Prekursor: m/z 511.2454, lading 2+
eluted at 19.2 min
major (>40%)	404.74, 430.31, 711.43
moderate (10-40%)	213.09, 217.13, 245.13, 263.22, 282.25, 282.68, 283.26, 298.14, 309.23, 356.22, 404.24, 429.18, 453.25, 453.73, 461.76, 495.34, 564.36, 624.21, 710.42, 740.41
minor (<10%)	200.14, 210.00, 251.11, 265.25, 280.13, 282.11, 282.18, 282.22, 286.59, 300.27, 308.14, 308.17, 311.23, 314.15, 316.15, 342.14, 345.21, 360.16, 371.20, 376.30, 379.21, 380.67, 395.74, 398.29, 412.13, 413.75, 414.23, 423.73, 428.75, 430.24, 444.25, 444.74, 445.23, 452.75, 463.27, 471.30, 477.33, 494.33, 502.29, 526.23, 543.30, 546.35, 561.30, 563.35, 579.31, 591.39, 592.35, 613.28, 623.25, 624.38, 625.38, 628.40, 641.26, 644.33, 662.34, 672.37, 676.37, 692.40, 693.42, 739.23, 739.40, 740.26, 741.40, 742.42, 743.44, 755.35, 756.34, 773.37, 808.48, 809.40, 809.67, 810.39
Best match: DPFS[+79.9663]PDK[+4.0251]K[+4.0251] 99%
Precursor mass error: -0.6 ppm
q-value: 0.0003
Source protein: Breast cancer metastasis-suppressor 1-like protein (BRMS1L, Q5PSV4)
Species: Homo sapiens
Order not fixed by the main ion series: none
Interpreted peaks: y2 (283.26); y3 (398.29); y4 (495.34); y5 (662.34); y6 (809.40); y7²⁺ (453.73); b2 (213.09); b3 (360.16); b5 (624.21); b6 (739.23); y2-H2O (265.25); y4-H2O (477.33); y5-H3PO4 (564.36); y5-H2O (644.33); y5-H3PO4²⁺ (282.68); y6-H3PO4 (711.43); y6-H3PO4²⁺ (356.22); y7-H3PO4 (808.48); y7-H3PO4²⁺ (404.74); b3-H2O (342.14); b4-H3PO4 (429.18); b5-H3PO4 (526.23); b6-H3PO4 (641.26); b7-H3PO4 (773.37); int. PDK[+4.0251] (345.21); int. PFS[+79.9663] (412.13)

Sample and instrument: Organism(s): Homo sapiens. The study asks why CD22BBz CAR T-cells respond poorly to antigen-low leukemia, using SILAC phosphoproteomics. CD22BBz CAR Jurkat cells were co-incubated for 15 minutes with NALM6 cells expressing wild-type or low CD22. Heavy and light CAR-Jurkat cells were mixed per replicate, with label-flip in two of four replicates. Conditions of this sample: strain: Jurkat (CD22BBz CAR clone) co-incubated with NALM6; material: cells; time: 15 min co-incubation; extract: phosphopeptides (TiO2 and Fe-NTA enrichment); fraction: high pH fraction 5. The digesting enzyme was trypsin. Instrument: Q Exactive HF-X, HCD.